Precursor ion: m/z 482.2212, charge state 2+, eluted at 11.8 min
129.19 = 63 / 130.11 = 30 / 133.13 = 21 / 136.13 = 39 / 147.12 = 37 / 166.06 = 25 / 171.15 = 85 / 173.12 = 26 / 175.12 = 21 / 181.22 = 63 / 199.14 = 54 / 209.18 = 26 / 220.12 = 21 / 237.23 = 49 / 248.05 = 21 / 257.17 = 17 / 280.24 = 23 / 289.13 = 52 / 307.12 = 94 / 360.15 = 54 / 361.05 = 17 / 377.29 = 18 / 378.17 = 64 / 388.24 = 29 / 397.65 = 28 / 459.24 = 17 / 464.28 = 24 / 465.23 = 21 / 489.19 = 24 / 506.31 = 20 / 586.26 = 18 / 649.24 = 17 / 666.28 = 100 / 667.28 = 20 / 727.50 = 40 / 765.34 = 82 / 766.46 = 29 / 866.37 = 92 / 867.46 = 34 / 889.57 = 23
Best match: PTVC[+57.0215]QAC[+57.0215]K (prob. 99%)
Mods: carbamidomethylation on C4 and carbamidomethylation on C7
Protein's organism: Homo sapiens
Observed mass: 962.428 Da
Assignments:
- 129.19: y1-18
- 147.12: y1
- 171.15: a2
- 199.14: b2
- 280.24: b3-18
- 289.13: y2-18
- 307.12: y2
- 360.15: y3-18
- 361.05: y3-18 M+1
- 378.17: y3
- 489.19: y4-17
- 506.31: y4
- 586.26: b5
- 649.24: y5-17
- 666.28: y5
- 667.28: y5 M+1
- 765.34: y6
- 766.46: y6 M+1
- 866.37: y7
- 867.46: y7 M+1

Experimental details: The sample material stems from Homo sapiens. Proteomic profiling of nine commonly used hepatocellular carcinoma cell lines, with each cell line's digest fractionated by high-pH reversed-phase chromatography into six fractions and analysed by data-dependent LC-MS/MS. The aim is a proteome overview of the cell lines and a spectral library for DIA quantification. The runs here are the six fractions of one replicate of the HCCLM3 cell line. Conditions of this sample: run type: fraction series; strain: HCCLM3; material: cultured cells; health: hepatocellular carcinoma; medium: DMEM with 10% fetal bovine serum; extract: whole-cell lysate tryptic peptides, high-pH reversed-phase fractionated; fraction: 2. Protease used: trypsin. The spectra come from Q Exactive HF, and fragmentation was by HCD. Low-resolution MS/MS; allow 0.5 m/z on fragment masses.